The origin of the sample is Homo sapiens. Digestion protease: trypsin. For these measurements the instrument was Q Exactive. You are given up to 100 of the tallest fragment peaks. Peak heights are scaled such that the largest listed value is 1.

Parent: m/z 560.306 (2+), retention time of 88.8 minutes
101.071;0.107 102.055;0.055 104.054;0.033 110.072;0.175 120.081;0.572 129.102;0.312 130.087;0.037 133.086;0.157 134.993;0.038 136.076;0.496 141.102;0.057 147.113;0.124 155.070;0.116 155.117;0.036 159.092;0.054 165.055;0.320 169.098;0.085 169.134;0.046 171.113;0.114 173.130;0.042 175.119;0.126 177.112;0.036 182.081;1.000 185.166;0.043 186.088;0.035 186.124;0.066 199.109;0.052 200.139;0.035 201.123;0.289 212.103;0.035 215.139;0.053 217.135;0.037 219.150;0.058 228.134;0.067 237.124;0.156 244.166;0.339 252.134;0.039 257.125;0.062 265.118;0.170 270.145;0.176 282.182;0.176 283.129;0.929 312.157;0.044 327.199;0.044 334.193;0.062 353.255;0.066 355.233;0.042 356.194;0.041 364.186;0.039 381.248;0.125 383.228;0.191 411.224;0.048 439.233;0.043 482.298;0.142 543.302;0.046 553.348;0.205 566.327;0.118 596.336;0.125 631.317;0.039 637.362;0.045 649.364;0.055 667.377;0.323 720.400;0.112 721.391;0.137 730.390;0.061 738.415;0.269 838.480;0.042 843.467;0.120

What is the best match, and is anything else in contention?
TPALVNAAVTY
Match confidence: 99%
Lower-ranked matches: none close

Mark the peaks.
y1 at 182.081; y2 at 283.129; b2 at 199.109; b3 at 270.145; b4 at 383.228; b5 at 482.298; b6 at 596.336; b7 at 667.377; b8 at 738.415; y2-H2O at 265.118; y3-H2O at 364.186; b3-H2O at 252.134; b7-H2O at 649.364; b8-H2O at 720.400; b8-NH3 at 721.391; a2 at 171.113; a4 at 355.233; PA-CO internal at 141.102; PA internal at 169.098; VT-CO internal at 173.130; NA internal at 186.088; VT internal at 201.123; NAA internal at 257.125; PAL internal at 282.182; VNAA internal at 356.194; PALV internal at 381.248; PALVNA internal at 566.327; imm Y at 136.076